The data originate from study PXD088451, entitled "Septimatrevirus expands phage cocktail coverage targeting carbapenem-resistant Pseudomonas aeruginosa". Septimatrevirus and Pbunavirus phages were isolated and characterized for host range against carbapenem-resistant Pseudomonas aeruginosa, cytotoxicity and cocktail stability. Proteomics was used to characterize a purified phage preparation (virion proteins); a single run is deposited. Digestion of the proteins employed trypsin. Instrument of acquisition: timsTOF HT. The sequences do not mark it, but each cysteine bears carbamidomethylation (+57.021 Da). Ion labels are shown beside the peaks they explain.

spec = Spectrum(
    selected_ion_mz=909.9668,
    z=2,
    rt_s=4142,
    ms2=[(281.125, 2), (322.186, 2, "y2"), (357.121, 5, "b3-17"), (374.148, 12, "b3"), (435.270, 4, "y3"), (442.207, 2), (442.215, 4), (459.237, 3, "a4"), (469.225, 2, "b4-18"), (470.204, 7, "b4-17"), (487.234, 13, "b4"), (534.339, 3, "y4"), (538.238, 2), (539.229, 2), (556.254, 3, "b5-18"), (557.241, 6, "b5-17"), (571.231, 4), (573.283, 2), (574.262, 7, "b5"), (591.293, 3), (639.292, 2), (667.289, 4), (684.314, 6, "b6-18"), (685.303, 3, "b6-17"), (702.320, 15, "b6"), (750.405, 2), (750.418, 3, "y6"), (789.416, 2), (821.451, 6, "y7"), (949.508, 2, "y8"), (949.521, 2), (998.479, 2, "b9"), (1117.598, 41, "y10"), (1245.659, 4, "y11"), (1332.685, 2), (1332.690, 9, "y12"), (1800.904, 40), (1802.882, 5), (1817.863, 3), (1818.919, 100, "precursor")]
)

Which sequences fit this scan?
  QNMISQPAQASEVIFR	firm, 99%

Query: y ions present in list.
y2, y3, y4, y6, y7, y8, y10, y11 and y12.